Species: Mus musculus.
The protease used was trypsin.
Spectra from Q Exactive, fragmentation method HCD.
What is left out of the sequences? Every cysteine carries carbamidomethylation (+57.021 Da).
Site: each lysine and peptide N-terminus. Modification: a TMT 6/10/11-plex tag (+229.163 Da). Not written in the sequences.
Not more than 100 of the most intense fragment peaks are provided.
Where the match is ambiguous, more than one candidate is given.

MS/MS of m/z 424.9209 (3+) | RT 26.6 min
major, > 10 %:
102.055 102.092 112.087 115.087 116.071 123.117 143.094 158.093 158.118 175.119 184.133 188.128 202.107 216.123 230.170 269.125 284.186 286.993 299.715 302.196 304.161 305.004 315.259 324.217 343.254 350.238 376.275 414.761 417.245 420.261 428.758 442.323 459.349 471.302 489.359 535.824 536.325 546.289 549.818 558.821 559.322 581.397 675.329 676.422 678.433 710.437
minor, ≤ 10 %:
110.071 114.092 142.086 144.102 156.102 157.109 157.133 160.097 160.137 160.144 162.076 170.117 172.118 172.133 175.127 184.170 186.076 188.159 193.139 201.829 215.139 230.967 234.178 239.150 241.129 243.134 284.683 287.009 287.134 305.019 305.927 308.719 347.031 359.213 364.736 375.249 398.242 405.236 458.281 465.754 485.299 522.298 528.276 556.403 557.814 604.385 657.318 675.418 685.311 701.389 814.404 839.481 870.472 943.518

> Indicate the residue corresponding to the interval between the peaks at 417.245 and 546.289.
They sit 129.044 apart, and that matches glutamate (E) (residue mass 129.043).

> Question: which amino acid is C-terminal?
R, that is, arginine.

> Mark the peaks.
- 175.119: y1 +R
- 304.161: y2 +E
- 417.245: y3 +L
- 546.289: y4 +E
- 675.329: y5 +E
- 465.754: y7++ +VR
- 343.254: b1 +L
- 442.323: b2 +V
- 299.715: b3++ +R
- 428.758: b5++ +EE
- 485.299: b6++ +L
- 549.818: b7++ +E
- 157.109: y1-H2O
- 158.093: y1-NH3
- 287.134: y2-NH3
- 528.276: y4-H2O
- 657.318: y5-H2O
- 814.404: y6-NH3
- 581.397: b3-NH3
- 710.437: b4-NH3
- 839.481: b5-NH3
- 315.259: a1
- 102.055: imm E
- 112.087: imm R-NH3
- 230.170: whole tag

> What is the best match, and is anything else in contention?
LVREELER
Confidence: 0.99
Other contenders: none found

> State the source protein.
Polycystin-2 (Pkd2, O35245), residues 906 to 913.

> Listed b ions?
b1, b2, b3, b5, b6 and b7.

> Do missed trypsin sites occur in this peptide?
The enzyme failed to cut after R3, giving a count of 1.

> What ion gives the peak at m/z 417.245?
Peak at m/z 417.245, assigned y3: the last 3 residues (LER), charge 1+.